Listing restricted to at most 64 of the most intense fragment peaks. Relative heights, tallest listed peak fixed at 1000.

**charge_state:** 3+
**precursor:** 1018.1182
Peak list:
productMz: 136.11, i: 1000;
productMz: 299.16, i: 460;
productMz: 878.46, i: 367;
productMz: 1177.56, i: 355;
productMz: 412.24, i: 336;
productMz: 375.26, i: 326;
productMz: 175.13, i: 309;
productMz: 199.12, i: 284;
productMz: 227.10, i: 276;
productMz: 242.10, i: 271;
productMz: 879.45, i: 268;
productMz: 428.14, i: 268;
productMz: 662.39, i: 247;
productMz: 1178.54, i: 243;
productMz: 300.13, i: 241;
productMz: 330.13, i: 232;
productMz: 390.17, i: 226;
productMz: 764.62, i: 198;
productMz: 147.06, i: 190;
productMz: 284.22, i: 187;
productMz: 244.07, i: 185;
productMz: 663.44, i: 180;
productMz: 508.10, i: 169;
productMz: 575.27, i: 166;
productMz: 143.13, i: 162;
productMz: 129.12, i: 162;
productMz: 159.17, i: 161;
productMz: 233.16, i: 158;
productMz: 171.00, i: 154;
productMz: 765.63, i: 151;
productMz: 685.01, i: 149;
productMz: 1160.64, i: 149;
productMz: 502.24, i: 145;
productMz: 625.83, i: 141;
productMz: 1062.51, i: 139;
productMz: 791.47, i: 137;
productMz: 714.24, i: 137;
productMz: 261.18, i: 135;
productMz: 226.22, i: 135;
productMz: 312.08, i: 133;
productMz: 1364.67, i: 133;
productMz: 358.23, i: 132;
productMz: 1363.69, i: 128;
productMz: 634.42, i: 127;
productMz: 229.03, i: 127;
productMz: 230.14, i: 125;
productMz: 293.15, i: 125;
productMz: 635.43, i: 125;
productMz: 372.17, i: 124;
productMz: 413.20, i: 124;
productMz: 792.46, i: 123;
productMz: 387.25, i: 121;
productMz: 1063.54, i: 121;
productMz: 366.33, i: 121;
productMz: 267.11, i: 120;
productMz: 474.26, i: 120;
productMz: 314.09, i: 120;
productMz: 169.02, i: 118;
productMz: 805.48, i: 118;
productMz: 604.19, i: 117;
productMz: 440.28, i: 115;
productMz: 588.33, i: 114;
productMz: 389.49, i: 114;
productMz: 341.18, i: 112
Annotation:
136.11,Imm-Y
143.13,a2
171.00,b2
175.13,y1
299.16,b3
358.23,y3-17
375.26,y3
412.24,b4
413.20,b4 isotope
474.26,y4
575.27,b5 or y5
662.39,y6
791.47,y7
878.46,y8
1062.51,y10-98
1177.56,y11-98
1178.54,y11-98 isotope
Match: GIQLYDTPYEPEGQSVDS[Phospho]DSESTVSLR, 0.90 / GIQLYDTPYEPEGQSVDSDS[Phospho]ESTVSLR, 0.05
The doubt is over which residue is modified.
Precursor error: +3.1 ppm; Bonds covered: 9 of 26; Source protein: SH2 domain-containing adapter protein B (Shb, Q6PD21); Protein positions: 287-313; Taxon: Mus musculus

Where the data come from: Sampled organism(s): Mus musculus. Data acquired on Orbitrap Fusion Lumos. Fragment m/z values are accurate only to about 0.5.